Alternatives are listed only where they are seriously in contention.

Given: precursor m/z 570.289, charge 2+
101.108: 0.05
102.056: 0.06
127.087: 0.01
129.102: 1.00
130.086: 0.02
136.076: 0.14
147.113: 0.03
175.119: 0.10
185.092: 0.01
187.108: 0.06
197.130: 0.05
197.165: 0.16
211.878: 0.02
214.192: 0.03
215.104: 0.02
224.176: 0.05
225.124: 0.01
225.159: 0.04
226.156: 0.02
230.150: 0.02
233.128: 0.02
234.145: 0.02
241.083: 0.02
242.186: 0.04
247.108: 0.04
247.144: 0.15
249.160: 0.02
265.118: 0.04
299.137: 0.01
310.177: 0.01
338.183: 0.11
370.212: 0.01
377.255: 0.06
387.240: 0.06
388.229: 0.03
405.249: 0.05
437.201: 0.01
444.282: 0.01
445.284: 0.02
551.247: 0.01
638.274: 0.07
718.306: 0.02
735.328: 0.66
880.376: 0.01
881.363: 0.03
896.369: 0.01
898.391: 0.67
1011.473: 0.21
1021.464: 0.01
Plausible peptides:
1. KIYPSNMMR (99%)
Molecular formula: C49H82N14O13S2
Calculated monoisotopic mass: 1138.5627 Da
Matched intensity: 54%
Cleavages seen: 7 of 8
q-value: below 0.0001
Protein's organism: Bacillus subtilis
Precursor neutral mass: 1138.563 Da
Order not fixed by the main ion series: none
What each peak is:
101.108: 0.05 [a1]
102.056: 0.06 [?]
127.087: 0.01 [?]
129.102: 1.00 [?]
130.086: 0.02 [?]
136.076: 0.14 [Y immonium]
147.113: 0.03 [?]
175.119: 0.10 [y1]
185.092: 0.01 [PS internal]
187.108: 0.06 [?]
197.130: 0.05 [?]
197.165: 0.16 [?]
211.878: 0.02 [?]
214.192: 0.03 [a2]
215.104: 0.02 [?]
224.176: 0.05 [b2-H2O]
225.124: 0.01 [?]
225.159: 0.04 [b2-NH3]
226.156: 0.02 [?]
230.150: 0.02 [?]
233.128: 0.02 [?]
234.145: 0.02 [?]
241.083: 0.02 [?]
242.186: 0.04 [b2]
247.108: 0.04 [?]
247.144: 0.15 [?]
249.160: 0.02 [?]
265.118: 0.04 [?]
299.137: 0.01 [PSN internal]
310.177: 0.01 [?]
338.183: 0.11 [?]
370.212: 0.01 [?]
377.255: 0.06 [a3]
387.240: 0.06 [b3-H2O]
388.229: 0.03 [?]
405.249: 0.05 [b3]
437.201: 0.01 [y3]
444.282: 0.01 [?]
445.284: 0.02 [?]
551.247: 0.01 [y4]
638.274: 0.07 [y5]
718.306: 0.02 [y6-NH3]
735.328: 0.66 [y6]
880.376: 0.01 [y7-H2O]
881.363: 0.03 [y7-NH3]
896.369: 0.01 [?]
898.391: 0.67 [y7]
1011.473: 0.21 [y8]
1021.464: 0.01 [?]

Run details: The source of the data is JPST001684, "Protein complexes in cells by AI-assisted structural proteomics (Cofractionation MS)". Sample from Bacillus subtilis subsp. subtilis str. 168. Sample details: strain: 168. Proteins were digested with trypsin. Recorded on Q Exactive.